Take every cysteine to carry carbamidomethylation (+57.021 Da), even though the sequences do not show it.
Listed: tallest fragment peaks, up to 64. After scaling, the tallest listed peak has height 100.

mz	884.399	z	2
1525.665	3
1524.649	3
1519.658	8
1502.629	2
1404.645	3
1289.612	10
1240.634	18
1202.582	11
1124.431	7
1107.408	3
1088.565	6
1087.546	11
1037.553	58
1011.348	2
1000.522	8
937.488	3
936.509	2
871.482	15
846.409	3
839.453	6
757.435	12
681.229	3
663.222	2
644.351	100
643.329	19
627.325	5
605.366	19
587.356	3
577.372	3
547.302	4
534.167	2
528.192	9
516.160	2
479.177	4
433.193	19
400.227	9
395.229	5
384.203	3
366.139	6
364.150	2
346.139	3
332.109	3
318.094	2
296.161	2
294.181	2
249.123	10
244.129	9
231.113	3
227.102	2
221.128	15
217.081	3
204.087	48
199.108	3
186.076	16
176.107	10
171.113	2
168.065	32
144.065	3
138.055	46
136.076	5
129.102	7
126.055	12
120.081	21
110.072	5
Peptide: FTDDSDSENLPFRPE-[Amidated]
Confidence: 99%
Modified residues: amidation on the C-terminus
Explained intensity: 44%
Bond coverage: 12 of 14
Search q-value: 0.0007
Protein match: Peptide YY (Pyy, Q9EPS2)
Residues: 79-93
Taxon: Mus musculus
Precursor neutral mass: 1766.783 Da
Ion assignments: 120.081 is Imm-F, 217.081 is internal-TD, 221.128 is a2, 231.113 is b2-18, 244.129 is y2, 249.123 is b2, 318.094 is internal-DDS, 332.109 is internal-TDD, 346.139 is b3-18, 364.150 is b3, 400.227 is y3, 479.177 is b4, 547.302 is y4, 627.325 is y5-17, 644.351 is y5, 663.222 is b6-18, 681.229 is b6, 757.435 is y6, 871.482 is y7, 1000.522 is y8, 1011.348 is b9, 1087.546 is y9, 1107.408 is b10-17, 1124.431 is b10, 1202.582 is y10, 1289.612 is y11, 1404.645 is y12, 1502.629 is y13-17, 1519.658 is y13, 1524.649 is b13, 1525.665 is b13 M+1

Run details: Species sampled: Mus musculus. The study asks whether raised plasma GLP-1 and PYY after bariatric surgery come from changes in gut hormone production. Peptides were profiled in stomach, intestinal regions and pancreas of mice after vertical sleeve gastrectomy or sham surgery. Sample conditions: extract: 80% acetonitrile supernatant, HLB solid phase extraction, reduced and alkylated peptides. The experiment did not involve protease digestion of the sample. Instrument of acquisition: Q Exactive.